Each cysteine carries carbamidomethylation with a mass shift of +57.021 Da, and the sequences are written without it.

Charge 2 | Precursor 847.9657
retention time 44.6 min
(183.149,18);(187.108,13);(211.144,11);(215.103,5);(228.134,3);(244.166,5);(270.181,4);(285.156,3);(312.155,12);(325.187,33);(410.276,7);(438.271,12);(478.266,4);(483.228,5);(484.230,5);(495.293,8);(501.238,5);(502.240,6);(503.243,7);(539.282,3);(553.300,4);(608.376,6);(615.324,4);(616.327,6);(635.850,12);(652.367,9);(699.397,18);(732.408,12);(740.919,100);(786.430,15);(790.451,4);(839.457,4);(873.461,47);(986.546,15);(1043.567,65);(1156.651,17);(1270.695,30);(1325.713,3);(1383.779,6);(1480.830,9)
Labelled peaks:
- 244.166: y2 +PK
- 699.397: y6
- 786.430: y7 +S
- 873.461: y8 +S
- 986.546: y9 +I
- 1043.567: y10 +G
- 1156.651: y11 +L
- 1270.695: y12 +N
- 635.850: y12^2
- 1383.779: y13 +I
- 1480.830: y14 +P
- 740.919: y14^2
- 790.451: y15^2 +V
- 215.103: b2 +DV
- 312.155: b3 +P
- 539.282: b5 +IN
- 652.367: b6 +L
- 732.408: y14-17^2
- 187.108: a2
- 839.457: precursor-17^2
- 183.149: PI-28 internal
- 211.144: PI internal
- 228.134: IN internal
- 285.156: NLG internal
- 325.187: PIN internal
- 438.271: PINL internal
- 495.293: PINLG internal
- 608.376: PINLGI internal
Potential peptides:
#1 DVPINLGISSPMARPK | confident
Modifications: none; Molecular formula: C74H127N21O22S; Calculated mass: 1693.9185 Da; Mass error: -1.0 ppm; Intensity explained: 89%; Protein match: Phosphoglycerate mutase (gpmB, P72649); Protein positions: 174-189

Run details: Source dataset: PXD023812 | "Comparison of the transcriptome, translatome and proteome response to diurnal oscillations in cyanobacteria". Derived from Synechocystis sp. PCC 6803 substr. GT-I. Sample details: strain: PCC 6803 substrain GT-I; material: cells; medium: BG-11; setting: turbidostat photobioreactor, artificial day-night light regime, 7% CO2. Proteolytic enzyme: trypsin. Tandem mass spectra were obtained on Q Exactive HF by means of HCD fragmentation.